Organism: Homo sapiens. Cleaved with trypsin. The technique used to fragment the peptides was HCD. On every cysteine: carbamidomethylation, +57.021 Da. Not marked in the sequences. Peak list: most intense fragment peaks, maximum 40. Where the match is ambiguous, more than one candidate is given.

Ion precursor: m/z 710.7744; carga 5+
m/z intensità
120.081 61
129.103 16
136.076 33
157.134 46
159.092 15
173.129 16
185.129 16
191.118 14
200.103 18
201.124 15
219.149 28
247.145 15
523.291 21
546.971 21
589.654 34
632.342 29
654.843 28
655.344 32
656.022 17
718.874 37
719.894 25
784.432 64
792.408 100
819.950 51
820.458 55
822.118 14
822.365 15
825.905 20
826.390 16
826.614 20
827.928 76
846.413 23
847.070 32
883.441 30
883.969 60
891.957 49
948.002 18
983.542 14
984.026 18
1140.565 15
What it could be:
* APVHVKRWFGFLEAQQAFQSVGTKWDVSTTK at M+1 (60%)
Assigned peaks: {"Imm-F": 120.081, "y1-H2O": 129.103, "Imm-W": 159.092, "internal-AQ": 200.103, "b13^3": 523.291, "b14^3": 546.971, "b15^3": 589.654, "b16^3": 632.342, "y12^2": 654.843, "y12^2 M+1": 655.344, "b17^3": 656.022, "y13^2": 718.874, "b13^2": 784.432, "y14^2": 792.408, "b14^2": 819.950, "b14^2 M+1": 820.458, "y15^2": 827.928, "y16-NH3^2": 883.441, "y16^2": 891.957, "b16^2": 948.002}